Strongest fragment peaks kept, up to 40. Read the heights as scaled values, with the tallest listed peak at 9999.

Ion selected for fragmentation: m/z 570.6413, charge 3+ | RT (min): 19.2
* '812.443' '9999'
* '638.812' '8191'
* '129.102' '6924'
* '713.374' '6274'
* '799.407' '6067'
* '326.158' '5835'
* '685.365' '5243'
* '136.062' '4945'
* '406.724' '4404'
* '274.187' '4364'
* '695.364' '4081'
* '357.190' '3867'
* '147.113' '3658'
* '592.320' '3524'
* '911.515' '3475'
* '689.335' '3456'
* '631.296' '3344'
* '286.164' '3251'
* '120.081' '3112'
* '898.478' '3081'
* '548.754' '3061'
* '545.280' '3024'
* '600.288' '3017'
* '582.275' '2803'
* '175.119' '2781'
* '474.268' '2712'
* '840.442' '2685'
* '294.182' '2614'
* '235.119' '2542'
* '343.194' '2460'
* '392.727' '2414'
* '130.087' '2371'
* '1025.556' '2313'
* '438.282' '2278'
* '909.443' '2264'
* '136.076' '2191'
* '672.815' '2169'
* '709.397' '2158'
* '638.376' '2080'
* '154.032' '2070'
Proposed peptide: (fo)-VHPHTLVVNNPAEVR
Confidence: fairly high
Modified residues: formylation on the N-terminus
Precursor mass error: +0.7 ppm
Matched intensity: 48%
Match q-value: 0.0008
Protein's organism: Caulobacter vibrioides
Explained peaks: 175.12 is y(1) | 274.19 is y(2) | 474.27 is y(4) | 286.16 is y(5)++ | 685.37 is y(6) | 799.41 is y(7) | 898.48 is y(8) | 600.29 is b(5) | 713.37 is b(6) | 357.19 is b(6)++ | 812.44 is b(7) | 406.72 is b(7)++ | 911.52 is b(8) | 1025.56 is b(9) | 582.28 is b(5)-H2O | 695.36 is b(6)-H2O | 235.12 is int HP

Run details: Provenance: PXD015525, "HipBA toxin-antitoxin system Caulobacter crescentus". The sample was sourced from Caulobacter vibrioides NA1000. Protease for the digest: trypsin. Instrument = Q Exactive; fragmentation = HCD.